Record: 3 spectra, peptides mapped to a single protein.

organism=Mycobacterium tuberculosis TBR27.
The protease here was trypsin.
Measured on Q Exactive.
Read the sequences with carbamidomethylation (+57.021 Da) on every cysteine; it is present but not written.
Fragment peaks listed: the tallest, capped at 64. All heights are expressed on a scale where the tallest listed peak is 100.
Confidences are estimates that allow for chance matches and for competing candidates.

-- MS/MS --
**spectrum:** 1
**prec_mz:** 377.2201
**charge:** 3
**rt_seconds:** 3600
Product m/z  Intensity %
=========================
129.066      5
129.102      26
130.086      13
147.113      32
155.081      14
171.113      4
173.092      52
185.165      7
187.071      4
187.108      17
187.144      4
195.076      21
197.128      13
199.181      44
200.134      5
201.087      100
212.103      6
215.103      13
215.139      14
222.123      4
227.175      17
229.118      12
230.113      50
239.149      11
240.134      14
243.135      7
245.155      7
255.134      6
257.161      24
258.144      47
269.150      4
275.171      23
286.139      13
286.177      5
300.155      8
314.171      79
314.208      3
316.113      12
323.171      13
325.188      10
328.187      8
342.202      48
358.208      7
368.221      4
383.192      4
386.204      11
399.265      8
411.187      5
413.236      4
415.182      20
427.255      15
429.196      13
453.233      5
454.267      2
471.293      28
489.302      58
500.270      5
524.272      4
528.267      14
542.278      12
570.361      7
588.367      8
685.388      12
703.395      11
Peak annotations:
147.113 → y1 +K
275.171 → y2 +Q
489.302 → y4 +LT
245.155 → y4^2+
588.367 → y5 +V
703.395 → y6 +D
201.087 → b2 +AE
314.171 → b3 +L
427.255 → b4 +I
542.278 → b5 +D
129.102 → y1-H2O
130.086 → y1-NH3
257.161 → y2-H2O
258.144 → y2-NH3
358.208 → y3-H2O
471.293 → y4-H2O
570.361 → y5-H2O
685.388 → y6-H2O
524.272 → b5-H2O
173.092 → a2
286.177 → a3
399.265 → a4
187.108 → int DV-CO
187.144 → int LT-CO
197.128 → int LT-H2O
199.181 → int LI-CO
212.103 → int TQ-H2O
215.103 → int DV
215.139 → int LT
227.175 → int LI
229.118 → int ID
230.113 → int TQ
243.135 → int EL
314.208 → int VLT
328.187 → int IDV
342.202 → int LID
Proposed sequence: AELIDVLTQK
Posterior probability: 99%

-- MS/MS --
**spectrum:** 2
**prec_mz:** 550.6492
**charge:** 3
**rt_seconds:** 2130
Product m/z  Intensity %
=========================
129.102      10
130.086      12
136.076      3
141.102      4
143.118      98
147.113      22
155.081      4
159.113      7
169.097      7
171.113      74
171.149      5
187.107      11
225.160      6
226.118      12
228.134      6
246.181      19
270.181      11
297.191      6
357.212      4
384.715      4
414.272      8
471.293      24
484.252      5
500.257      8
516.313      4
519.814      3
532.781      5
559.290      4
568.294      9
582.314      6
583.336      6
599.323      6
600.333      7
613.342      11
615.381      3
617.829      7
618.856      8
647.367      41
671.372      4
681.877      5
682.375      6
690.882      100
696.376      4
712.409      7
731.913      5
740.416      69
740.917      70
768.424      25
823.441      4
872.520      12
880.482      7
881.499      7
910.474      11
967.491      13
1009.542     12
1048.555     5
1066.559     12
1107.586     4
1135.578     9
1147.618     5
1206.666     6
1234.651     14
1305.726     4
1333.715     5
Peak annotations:
147.113 → y1 +K
246.181 → y2 +V
159.113 → y3^2+ +A
414.272 → y4 +P
471.293 → y5 +G
600.333 → y6 +E
671.372 → y7 +A
768.424 → y8 +P
384.715 → y8^2+
881.499 → y9 +L
583.336 → y11^2+ +QR
647.367 → y13^2+ +GA
690.882 → y14^2+ +S
740.416 → y15^2+ +V
171.113 → b2 +AV
270.181 → b3 +V
357.212 → b4 +S
1333.715 → b14
129.102 → y1-H2O
130.086 → y1-NH3
681.877 → y14-H2O^2+
682.375 → y14-NH3^2+
143.118 → a2
1305.726 → a14
141.102 → int PA-CO
155.081 → int GP
169.097 → int PA
187.107 → int VS
226.118 → int GPA
740.917 → y15^2+ M+1
Proposed sequence: AVVSGAQRLPAEGPAVK
Posterior probability: 99%

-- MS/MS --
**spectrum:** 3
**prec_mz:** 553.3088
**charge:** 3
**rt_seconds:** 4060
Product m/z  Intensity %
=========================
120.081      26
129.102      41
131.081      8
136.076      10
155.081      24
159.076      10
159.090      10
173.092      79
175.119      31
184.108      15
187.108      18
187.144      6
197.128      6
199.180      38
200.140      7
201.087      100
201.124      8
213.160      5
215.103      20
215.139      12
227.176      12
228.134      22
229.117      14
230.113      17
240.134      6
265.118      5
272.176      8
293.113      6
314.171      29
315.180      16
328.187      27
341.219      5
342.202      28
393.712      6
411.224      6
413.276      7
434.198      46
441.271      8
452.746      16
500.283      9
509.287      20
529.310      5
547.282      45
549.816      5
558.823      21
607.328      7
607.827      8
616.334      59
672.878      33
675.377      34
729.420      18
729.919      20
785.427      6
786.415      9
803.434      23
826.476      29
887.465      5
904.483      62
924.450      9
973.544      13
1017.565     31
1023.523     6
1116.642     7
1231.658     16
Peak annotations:
175.119 → y1 +R
434.198 → y4 +GSD
547.282 → y5 +L
675.377 → y6 +K
803.434 → y7 +Q
904.483 → y8 +T
452.746 → y8^2+
1017.565 → y9 +L
509.287 → y9^2+
1116.642 → y10 +V
558.823 → y10^2+
1231.658 → y11 +D
616.334 → y11^2+
672.878 → y12^2+ +I
729.420 → y13^2+ +L
201.087 → b2 +AE
314.171 → b3 +L
785.427 → y7-H2O
786.415 → y7-NH3
393.712 → y7-NH3^2+
887.465 → y8-NH3
500.283 → y9-H2O^2+
549.816 → y10-H2O^2+
607.328 → y11-H2O^2+
607.827 → y11-NH3^2+
173.092 → a2
187.108 → int DV-CO
187.144 → int LT-CO
197.128 → int LT-H2O
199.180 → int LI-CO
201.124 → int ID-CO
213.160 → int VL
215.103 → int DV
215.139 → int LT
227.176 → int LI
229.117 → int ID
230.113 → int TQ
328.187 → int IDV
342.202 → int LID
441.271 → int LIDV
729.919 → y13^2+ M+1
Proposed sequence: AELIDVLTQKLGSDR
Posterior probability: 99%

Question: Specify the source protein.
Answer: DNA-binding protein HupB (hupB, P9WMK7).

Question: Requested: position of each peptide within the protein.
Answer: AELIDVLTQK (6-15), AELIDVLTQKLGSDR (6-20), AVVSGAQRLPAEGPAVK (89-105).

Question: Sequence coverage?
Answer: That is 32 of 216 residues, so 15%.